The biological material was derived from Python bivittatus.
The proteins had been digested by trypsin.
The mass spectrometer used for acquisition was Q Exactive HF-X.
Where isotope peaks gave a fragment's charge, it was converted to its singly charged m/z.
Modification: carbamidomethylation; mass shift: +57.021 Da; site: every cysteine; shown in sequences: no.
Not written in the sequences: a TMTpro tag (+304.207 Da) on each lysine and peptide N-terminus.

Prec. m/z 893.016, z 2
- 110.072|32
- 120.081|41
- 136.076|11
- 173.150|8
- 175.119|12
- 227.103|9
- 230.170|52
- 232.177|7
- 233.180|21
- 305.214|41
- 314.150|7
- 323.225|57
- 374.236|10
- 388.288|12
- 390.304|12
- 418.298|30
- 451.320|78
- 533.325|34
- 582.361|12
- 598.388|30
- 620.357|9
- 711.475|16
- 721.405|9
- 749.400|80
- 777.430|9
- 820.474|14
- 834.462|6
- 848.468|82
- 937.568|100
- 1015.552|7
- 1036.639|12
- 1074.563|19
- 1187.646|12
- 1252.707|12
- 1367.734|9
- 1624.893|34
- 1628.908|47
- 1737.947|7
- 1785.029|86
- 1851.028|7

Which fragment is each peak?
* 120.081 = imm. F
* 227.103 = PE internal
* 305.214 = cleaved tag
* 390.304 = a1
* 418.298 = b1
* 451.320 = y1
* 533.325 = b2
* 598.388 = y2
* 620.357 = b3
* 711.475 = y3
* 721.405 = a4
* 749.400 = b4
* 820.474 = a5
* 848.468 = b5
* 937.568 = y5
* 1036.639 = y6
* 1074.563 = b7
* 1187.646 = b8
* 1252.707 = y8
* 1367.734 = y9
* 1785.029 = precursor

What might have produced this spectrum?
LDSEVPEIFK
Confidence in the match: 0.99